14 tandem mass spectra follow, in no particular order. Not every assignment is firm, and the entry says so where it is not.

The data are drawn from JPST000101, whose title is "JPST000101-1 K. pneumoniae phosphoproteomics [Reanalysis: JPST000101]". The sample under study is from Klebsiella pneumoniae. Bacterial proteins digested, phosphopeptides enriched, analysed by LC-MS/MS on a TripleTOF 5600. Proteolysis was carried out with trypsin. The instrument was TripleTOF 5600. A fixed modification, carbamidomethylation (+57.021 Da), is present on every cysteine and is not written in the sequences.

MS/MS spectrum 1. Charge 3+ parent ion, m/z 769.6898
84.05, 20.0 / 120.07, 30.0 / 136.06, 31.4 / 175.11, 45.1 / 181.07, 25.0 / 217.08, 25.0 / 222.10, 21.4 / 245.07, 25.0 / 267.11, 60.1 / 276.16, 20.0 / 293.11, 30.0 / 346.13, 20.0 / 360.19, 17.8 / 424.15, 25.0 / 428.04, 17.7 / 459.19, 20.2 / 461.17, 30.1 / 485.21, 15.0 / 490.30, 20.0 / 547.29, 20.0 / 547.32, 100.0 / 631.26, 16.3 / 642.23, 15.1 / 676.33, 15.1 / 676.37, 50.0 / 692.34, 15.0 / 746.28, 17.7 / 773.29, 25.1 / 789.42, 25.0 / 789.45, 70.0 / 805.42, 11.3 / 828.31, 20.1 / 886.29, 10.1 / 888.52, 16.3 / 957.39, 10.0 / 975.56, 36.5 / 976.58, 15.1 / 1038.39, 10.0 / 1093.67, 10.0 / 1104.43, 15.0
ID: MYEFSDMAEVESVLEGLTTR
Reliability: 90%
Backbone bonds with an ion: 8 of 19
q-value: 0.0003
Neutral mass: 2306.048 Da
Peak annotations:
84.05	imm(E-H2O)
217.08	ES internal
293.11	YE internal
360.19	y3-NH3
424.15	b3
490.30	y4
547.32	y5
676.37	y6
773.29	b6
789.45	y7
888.52	y8
975.56	y9

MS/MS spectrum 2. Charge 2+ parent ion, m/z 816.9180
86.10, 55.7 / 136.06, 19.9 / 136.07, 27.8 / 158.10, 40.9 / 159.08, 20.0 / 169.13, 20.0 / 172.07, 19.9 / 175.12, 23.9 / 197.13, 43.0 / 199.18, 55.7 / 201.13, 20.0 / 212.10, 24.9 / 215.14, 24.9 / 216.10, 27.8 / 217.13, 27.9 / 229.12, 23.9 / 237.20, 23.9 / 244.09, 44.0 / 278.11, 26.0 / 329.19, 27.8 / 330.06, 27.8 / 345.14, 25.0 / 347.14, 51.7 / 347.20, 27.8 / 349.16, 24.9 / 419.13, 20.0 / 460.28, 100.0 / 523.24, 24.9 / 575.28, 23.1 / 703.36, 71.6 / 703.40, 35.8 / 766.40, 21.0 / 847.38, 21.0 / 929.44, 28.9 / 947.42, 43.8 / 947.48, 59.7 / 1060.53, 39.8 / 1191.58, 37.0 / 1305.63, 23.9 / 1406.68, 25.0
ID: LLTNMIEDAGDLATR
Reliability: 99%
Backbone bonds with an ion: 8 of 14
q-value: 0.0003
Neutral mass: 1631.821 Da
Peak annotations:
86.10	imm(L/I)
175.12	y1
199.18	a2
244.09	DAG internal
329.19	y3-H2O
347.20	y3
460.28	y4
703.36	y7
929.44	y9-H2O
1060.53	y10
1191.58	y11
1305.63	y12
1406.68	y13

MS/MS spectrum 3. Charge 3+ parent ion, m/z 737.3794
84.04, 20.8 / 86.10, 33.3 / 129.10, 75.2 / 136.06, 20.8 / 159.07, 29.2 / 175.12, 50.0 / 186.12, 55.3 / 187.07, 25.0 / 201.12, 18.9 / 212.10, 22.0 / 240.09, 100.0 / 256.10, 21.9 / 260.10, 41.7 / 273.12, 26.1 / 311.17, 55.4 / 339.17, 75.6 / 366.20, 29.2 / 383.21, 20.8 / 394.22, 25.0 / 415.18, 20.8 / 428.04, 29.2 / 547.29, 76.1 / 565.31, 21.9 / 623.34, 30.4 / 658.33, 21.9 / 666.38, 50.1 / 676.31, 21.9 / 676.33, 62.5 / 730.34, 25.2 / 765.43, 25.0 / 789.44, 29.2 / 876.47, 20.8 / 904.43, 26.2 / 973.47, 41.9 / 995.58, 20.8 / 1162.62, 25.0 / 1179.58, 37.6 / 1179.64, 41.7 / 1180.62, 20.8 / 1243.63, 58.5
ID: [Gln->pyro-Glu]-QQVMQIAGKPSTEVTM[Oxidation]VHAR
Reliability: 90%
Backbone bonds with an ion: 5 of 19
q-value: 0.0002
Neutral mass: 2209.116 Da
Peak annotations:
84.04	a1
86.10	imm(L/I)
175.12	y1
240.09	b2
311.17	a3
339.17	b3
366.20	y3-NH3
383.21	y3
415.18	PSTE internal
765.43	y7-CH4SO
1243.63	y11

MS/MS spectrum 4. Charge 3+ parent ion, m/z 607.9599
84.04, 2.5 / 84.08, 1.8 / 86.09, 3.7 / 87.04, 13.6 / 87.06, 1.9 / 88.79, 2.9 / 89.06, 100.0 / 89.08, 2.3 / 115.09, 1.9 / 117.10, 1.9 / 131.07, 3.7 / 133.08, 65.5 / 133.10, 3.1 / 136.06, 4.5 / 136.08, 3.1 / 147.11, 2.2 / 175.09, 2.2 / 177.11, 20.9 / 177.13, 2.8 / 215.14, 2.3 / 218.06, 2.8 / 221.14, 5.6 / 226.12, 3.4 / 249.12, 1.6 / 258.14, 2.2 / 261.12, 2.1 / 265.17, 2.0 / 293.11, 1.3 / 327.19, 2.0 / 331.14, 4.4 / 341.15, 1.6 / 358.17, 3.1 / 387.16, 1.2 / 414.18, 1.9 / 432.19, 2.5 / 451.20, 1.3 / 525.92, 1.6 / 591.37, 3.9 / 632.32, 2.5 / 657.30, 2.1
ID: CGLTPQYEQLEDLQK
Reliability: 90%
Backbone bonds with an ion: 6 of 14
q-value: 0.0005
Neutral mass: 1820.858 Da
Peak annotations:
84.04	imm(E-H2O)
86.09	imm(L/I)
147.11	y1
218.06	b2
331.14	b3
414.18	b4-H2O
432.19	b4
632.32	y5
657.30	b6

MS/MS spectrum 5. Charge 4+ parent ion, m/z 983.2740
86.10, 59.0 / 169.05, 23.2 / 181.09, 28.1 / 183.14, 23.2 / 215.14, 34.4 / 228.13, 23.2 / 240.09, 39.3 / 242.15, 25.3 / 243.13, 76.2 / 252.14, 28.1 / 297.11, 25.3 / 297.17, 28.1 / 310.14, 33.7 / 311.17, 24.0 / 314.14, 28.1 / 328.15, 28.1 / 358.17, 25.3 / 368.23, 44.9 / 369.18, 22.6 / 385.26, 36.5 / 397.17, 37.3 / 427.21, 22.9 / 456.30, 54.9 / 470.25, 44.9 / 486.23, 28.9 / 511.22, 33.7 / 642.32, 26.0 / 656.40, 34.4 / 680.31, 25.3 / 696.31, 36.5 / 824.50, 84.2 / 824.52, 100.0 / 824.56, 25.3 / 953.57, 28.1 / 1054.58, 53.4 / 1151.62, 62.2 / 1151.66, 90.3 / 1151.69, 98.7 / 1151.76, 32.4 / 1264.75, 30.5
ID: IEVQGDLNNALTQQQGQLDGAVANSTLPTEPATVAPIR
Reliability: 60%
Close rivals: anything else (confidence 40%)
Neutral mass: 3929.067 Da
Peak annotations:
86.10	imm(L/I)
215.14	a2
228.13	GAV internal
242.15	AVA internal
358.17	TQQ internal
368.23	y3-NH3
385.26	y3
456.30	y4
656.40	y6
824.50	y8
1054.58	y10
1151.66	y11

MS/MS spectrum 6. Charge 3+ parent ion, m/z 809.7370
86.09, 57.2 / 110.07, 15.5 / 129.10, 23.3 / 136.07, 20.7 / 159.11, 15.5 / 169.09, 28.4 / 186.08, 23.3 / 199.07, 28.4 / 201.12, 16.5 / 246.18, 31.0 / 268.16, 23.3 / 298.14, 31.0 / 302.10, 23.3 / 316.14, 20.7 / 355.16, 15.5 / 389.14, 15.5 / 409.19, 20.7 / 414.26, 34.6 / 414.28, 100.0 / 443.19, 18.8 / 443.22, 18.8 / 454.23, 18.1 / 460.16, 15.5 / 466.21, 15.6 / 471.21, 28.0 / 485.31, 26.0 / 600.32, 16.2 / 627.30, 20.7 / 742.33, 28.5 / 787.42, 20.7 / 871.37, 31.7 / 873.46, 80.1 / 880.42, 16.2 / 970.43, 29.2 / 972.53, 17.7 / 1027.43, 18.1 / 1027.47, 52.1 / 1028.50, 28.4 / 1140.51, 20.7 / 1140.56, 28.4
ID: FEGHGVDEVGIVESVSGEDAPAVK
Reliability: 90%
Backbone bonds with an ion: 11 of 23
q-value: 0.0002
Organism: Klebsiella pneumoniae
Neutral mass: 2426.189 Da
Peak annotations:
246.18	y2
414.28	y4
443.22	VDEV internal
485.31	y5
600.32	y6
627.30	b6
742.33	b7
871.37	b8
970.43	b9
1027.47	b10
1140.51	b11
1140.56	y23²⁺

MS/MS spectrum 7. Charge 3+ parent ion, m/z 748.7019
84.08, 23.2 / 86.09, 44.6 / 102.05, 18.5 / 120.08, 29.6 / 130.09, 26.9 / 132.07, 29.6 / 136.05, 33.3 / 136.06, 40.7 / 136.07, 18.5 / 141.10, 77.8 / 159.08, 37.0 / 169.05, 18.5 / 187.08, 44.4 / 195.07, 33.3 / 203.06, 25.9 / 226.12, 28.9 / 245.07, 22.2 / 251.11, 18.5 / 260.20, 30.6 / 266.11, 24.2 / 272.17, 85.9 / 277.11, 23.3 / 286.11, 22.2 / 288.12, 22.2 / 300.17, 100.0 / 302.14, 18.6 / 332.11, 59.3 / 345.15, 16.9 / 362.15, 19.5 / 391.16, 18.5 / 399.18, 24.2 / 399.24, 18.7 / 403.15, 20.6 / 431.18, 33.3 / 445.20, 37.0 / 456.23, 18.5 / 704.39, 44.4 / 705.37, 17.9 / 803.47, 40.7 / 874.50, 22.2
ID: LWVASTDYTGEM[Oxidation]AVSDEILK
Reliability: 90%
Backbone bonds with an ion: 5 of 19
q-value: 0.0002
Neutral mass: 2243.084 Da
Peak annotations:
130.09	y1-NH3
260.20	y2
288.12	TGE internal
302.14	VSD internal
332.11	SDE internal
399.24	b3
445.20	SDEI internal
704.39	y6
803.47	y7
874.50	y8

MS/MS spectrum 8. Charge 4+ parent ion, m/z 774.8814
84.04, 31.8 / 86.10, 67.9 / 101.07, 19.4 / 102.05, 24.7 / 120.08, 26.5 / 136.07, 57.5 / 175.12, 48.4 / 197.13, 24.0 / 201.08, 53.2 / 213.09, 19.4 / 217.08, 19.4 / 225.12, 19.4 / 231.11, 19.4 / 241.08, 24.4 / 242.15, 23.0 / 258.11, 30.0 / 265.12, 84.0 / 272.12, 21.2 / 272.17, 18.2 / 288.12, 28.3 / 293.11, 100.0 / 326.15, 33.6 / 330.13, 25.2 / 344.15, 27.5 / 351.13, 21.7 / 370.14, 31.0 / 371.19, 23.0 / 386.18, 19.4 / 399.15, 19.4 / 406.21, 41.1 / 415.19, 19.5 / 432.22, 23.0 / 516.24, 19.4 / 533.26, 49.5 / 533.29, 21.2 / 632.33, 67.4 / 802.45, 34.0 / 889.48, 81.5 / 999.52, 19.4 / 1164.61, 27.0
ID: YEIISEAEAEVAEIQEQFQSGLVTAGER
Reliability: 90%
Backbone bonds with an ion: 7 of 27
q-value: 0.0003
Organism: Klebsiella pneumoniae
Neutral mass: 3095.496 Da
Peak annotations:
84.04	imm(E-H2O)
86.10	imm(L/I)
102.05	imm(E)
136.07	imm(Y)
175.12	y1
242.15	IQ internal
265.12	a2
293.11	b2
344.15	y3-NH3
371.19	EIQ internal
432.22	y4
516.24	y5-NH3
632.33	y6
802.45	y8
889.48	y9
999.52	y10-H2O
1164.61	y11

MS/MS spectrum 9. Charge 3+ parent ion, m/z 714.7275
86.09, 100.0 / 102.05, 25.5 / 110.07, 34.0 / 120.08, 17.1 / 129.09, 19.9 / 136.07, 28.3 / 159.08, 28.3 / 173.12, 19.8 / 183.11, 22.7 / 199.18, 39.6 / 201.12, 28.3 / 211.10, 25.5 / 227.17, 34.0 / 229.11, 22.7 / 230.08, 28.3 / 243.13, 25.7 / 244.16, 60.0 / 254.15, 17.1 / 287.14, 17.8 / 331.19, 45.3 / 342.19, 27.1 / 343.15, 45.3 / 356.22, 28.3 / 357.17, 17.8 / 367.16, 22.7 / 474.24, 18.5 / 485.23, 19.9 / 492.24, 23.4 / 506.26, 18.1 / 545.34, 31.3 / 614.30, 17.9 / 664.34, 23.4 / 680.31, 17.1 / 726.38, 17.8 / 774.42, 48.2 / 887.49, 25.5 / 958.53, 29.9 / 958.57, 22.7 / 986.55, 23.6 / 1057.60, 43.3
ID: LLEVDSSLEVVAINDLTSPK
Reliability: 90%
Backbone bonds with an ion: 8 of 19
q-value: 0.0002
Neutral mass: 2141.161 Da
Peak annotations:
227.17	b2
244.16	y2
331.19	y3
356.22	b3
545.34	y5
726.38	b7-H2O
887.49	y8
958.53	y9
1057.60	y10

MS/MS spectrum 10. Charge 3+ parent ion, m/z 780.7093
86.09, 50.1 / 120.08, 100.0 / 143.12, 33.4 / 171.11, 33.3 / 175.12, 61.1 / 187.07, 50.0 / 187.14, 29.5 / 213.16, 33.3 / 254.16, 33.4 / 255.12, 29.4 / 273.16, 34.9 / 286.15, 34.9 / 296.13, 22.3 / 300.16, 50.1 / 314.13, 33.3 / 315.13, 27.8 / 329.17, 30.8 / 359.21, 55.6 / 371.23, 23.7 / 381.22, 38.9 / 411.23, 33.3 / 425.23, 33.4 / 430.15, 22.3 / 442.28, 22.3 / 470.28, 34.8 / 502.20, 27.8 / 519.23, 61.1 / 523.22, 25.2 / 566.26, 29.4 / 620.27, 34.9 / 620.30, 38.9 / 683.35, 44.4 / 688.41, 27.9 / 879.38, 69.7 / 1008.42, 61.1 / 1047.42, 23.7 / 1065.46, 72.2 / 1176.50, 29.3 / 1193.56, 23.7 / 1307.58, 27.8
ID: AVEGLVLGFFNQGEVCTCPSR
Reliability: 90%
Backbone bonds with an ion: 8 of 20
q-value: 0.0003
Neutral mass: 2339.106 Da
Peak annotations:
86.09	imm(L/I)
120.08	imm(F)
143.12	a2
175.12	y1
300.16	b3
359.21	y3
502.20	y4-NH3
519.23	y4
620.27	y5
879.38	y7
1008.42	y8
1047.42	y9-H2O
1065.46	y9
1176.50	y10-NH3

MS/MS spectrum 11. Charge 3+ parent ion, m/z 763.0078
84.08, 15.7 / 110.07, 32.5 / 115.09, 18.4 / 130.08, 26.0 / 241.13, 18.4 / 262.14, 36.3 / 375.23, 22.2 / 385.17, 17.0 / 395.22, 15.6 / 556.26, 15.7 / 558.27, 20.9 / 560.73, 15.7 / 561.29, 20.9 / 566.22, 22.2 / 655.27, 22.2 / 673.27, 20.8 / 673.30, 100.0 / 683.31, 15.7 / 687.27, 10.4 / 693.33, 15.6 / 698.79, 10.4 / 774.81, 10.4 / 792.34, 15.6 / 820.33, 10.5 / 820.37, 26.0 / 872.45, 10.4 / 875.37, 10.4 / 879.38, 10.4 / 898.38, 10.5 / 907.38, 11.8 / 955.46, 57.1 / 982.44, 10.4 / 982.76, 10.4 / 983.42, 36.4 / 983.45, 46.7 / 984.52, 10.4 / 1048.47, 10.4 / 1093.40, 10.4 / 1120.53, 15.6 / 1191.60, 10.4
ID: TREGNDFYHEM[Oxidation]TDSNVIDK
Reliability: 90%
Backbone bonds with an ion: 8 of 18
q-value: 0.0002
Organism: Klebsiella pneumoniae
Neutral mass: 2286.002 Da
Peak annotations:
110.07	imm(H)
241.13	b2-NH3
262.14	y2
375.23	y3
558.27	b5
655.27	b6-H2O
673.30	b6
698.79	b11²⁺
820.37	b7
907.38	b15²⁺
983.42	b8

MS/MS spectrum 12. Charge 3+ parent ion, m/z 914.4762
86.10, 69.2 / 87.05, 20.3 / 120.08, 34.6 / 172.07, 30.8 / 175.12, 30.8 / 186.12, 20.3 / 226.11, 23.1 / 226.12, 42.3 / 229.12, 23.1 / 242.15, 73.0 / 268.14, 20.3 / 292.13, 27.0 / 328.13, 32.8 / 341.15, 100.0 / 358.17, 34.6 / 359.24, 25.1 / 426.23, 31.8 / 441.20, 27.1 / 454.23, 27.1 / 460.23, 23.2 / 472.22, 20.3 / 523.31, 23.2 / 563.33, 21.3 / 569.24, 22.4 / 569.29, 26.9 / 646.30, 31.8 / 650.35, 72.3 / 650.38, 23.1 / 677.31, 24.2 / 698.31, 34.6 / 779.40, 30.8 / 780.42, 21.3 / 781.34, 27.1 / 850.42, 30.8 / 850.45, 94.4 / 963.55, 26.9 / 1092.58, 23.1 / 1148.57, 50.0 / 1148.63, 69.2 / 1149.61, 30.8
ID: AGIAPQDIDETIVGNVGQIAESGFIAR
Reliability: 90%
Backbone bonds with an ion: 7 of 26
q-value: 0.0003
Neutral mass: 2740.407 Da
Peak annotations:
86.10	imm(L/I)
120.08	imm(F)
242.15	b3
341.15	PQD internal
359.24	y3
563.33	y5
650.35	y6
779.40	y7
850.45	y8
1148.63	y11

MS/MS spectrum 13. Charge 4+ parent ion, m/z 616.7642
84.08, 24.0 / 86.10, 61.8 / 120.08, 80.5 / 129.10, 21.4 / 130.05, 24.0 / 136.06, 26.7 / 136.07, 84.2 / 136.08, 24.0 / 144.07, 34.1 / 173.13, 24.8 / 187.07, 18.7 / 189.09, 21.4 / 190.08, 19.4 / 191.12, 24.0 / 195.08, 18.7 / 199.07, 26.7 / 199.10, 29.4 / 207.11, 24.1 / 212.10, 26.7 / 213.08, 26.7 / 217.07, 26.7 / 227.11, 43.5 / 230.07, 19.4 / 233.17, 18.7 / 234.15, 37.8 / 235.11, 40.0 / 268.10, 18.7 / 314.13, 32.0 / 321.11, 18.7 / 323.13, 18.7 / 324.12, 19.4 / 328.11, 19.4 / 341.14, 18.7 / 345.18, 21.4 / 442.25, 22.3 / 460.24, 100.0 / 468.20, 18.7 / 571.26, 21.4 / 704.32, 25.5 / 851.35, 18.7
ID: DTSEQTVYAFLGDGEM[Oxidation]DEPESK
Reliability: 60%
Close rivals: anything else (confidence 40%)
Neutral mass: 2463.028 Da
Peak annotations:
84.08	imm(K-NH3)
86.10	imm(L/I)
120.08	imm(F)
136.07	imm(Y)
189.09	a2
234.15	y2
314.13	PES internal
345.18	y3-H2O
460.24	y4
571.26	y5-H2O
704.32	y6
851.35	y7

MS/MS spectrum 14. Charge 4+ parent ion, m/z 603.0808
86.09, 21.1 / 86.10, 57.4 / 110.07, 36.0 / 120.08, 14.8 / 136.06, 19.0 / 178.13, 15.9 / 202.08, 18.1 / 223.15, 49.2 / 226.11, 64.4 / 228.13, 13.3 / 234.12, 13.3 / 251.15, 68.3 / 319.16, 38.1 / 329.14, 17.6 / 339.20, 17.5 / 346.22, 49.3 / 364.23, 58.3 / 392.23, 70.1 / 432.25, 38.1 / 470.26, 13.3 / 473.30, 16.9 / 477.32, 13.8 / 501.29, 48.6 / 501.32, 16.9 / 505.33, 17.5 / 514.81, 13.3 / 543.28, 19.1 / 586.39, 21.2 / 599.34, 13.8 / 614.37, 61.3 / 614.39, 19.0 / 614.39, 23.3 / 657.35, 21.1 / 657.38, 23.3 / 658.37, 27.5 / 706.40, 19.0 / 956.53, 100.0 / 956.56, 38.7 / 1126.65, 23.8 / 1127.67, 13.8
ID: HIIHLINDVAAVINNDPQIGDK
Reliability: 90%
Backbone bonds with an ion: 10 of 21
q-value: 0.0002
Neutral mass: 2408.294 Da
Peak annotations:
86.10	imm(L/I)
251.15	b2
319.16	y3
339.20	PQI internal
346.22	b3-H2O
364.23	b3
432.25	y4
470.26	b8-NH3²⁺
501.29	b4
543.28	y5-NH3
599.34	b11²⁺
614.37	b5
657.35	y6
956.53	b8
1126.65	b10